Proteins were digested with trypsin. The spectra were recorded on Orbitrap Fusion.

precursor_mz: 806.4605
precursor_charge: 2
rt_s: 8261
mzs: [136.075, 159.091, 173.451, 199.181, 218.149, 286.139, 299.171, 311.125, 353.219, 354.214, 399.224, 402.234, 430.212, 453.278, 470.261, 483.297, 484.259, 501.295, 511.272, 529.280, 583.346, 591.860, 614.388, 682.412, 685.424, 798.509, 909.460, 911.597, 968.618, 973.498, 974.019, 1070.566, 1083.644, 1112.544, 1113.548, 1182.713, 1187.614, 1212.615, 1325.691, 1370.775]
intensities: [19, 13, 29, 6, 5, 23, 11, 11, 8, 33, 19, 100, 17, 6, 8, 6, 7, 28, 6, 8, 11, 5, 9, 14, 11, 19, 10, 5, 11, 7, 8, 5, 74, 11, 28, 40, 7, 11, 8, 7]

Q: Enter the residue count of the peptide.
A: The peptide is 17 residues long.

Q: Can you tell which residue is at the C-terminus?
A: Lysine, symbol K.

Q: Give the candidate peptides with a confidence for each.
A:
  AGLGMVN[+0.9840]GILALVPSAK - 99%

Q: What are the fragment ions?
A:
218.149 y2
286.139 int N[+0.9840]GI
299.171 b4
399.224 int N[+0.9840]GIL
402.234 y4
430.212 b5
483.297 y5-18
511.272 b6-18
529.280 b6
583.346 y12-17(2+)
591.860 y12(2+)
614.388 y6
685.424 y7
798.509 y8
911.597 y9
968.618 y10
1083.644 y11
1182.713 y12
1370.775 y14

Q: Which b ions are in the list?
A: b4, b5 and b6.

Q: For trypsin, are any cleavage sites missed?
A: Missed sites: 0.

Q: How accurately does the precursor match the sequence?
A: The mass error is -0.1 ppm, as the calculated m/z is 806.4606.

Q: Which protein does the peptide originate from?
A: Uracil phosphoribosyltransferase (upp, A0A3E2VGU3, Enterocloster citroniae), residues 80 to 96; it is shared, with other genes numbering 1.